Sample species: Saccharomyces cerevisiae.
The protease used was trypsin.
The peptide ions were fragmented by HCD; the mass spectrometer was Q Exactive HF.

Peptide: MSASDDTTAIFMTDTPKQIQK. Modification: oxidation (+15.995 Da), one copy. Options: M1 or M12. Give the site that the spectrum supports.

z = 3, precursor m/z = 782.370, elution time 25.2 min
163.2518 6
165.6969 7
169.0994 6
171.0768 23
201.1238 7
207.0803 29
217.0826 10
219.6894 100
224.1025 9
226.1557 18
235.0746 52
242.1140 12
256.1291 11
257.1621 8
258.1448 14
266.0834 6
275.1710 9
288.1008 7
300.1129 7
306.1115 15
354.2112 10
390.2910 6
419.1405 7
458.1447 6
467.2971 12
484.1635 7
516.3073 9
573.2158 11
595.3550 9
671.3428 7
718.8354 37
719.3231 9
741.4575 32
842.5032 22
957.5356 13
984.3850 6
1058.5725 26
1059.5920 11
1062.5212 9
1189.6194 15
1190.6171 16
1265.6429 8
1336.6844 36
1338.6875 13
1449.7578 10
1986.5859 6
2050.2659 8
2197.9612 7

The site is M1: M(+15.99)SASDDTTAIFMTDTPKQIQK. b2 at 235.0746, y10 at 1189.6194 and y11 at 1336.6844: consistent with M1, not with M12.

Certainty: confident, 99%
Peak annotations:
b2-CH4SO: 171.0768
a2: 207.0803
internal DT: 217.0826
internal PK: 226.1557
b2: 235.0746
b3-CH4SO: 242.1140
y2-NH3: 258.1448
y2: 275.1710
b3-H2O: 288.1008
b3: 306.1115
internal PKQ: 354.2112
internal SDDT: 419.1405
internal PKQI: 467.2971
y4: 516.3073
internal PKQIQ: 595.3550
y6: 741.4575
y7: 842.5032
y8: 957.5356
y9: 1058.5725
y10: 1189.6194
y10 isotope: 1190.6171
y11: 1336.6844
y12: 1449.7578